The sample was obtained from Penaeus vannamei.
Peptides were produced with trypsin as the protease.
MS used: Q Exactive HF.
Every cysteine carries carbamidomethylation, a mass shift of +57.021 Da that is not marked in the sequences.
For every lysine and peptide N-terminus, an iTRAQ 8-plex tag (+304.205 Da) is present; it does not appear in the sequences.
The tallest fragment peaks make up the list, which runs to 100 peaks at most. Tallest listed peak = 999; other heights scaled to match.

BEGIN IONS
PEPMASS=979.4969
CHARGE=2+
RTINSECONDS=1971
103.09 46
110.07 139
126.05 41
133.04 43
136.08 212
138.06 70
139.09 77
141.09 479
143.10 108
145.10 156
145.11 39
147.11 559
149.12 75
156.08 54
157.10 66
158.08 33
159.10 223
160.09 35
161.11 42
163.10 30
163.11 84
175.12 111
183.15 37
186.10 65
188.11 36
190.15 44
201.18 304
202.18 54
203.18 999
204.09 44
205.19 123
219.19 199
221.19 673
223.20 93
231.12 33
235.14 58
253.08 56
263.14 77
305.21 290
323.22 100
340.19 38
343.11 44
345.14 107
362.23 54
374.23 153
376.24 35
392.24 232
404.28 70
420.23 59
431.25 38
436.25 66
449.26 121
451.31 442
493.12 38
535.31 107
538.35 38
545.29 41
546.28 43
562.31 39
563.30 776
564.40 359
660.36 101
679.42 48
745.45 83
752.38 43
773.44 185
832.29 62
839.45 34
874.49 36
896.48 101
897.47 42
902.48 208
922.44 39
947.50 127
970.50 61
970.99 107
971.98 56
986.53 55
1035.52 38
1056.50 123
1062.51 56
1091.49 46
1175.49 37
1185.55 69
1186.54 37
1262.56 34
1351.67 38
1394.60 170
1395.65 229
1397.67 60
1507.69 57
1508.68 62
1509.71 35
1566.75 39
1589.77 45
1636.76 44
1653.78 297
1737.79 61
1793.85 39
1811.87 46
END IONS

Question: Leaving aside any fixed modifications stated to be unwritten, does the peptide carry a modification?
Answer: No, nothing to report.

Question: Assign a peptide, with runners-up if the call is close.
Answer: SGNPLECGCDLK (high, 99%)

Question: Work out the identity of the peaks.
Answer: {"imm C(cam)": 133.04, "cleaved tag": 305.21, "internal PLE": 340.19, "b1": 392.24, "b2-18": 431.25, "b2": 449.26, "y1": 451.31, "a3": 535.31, "b3-18": 545.29, "b3-17": 546.28, "b3": 563.30, "y2": 564.40, "b4": 660.36, "y3": 679.42, "b5": 773.44, "y4": 839.45, "a6": 874.49, "y5": 896.48, "b6": 902.48, "prec-18^2+": 970.50, "prec-17^2+": 970.99, "y6": 1056.50, "b7": 1062.51, "y7": 1185.55, "b9-17": 1262.56, "b10": 1394.60, "y9": 1395.65, "b11": 1507.69, "y10": 1509.71, "y11": 1566.75}

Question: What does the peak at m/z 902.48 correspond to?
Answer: m/z: 902.48 | Ion: b6 | Description: the first 6 residues (SGNPLE), charge 1+

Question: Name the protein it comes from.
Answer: Putative leucine-rich glioma-inactivated protein 1-like (C7M84_006289, A0A3R7MFS1), residues 103 to 114.

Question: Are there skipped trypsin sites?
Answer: None were missed.

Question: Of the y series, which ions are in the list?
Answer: y1, y2, y3, y4, y5, y6, y7, y9, y10 and y11.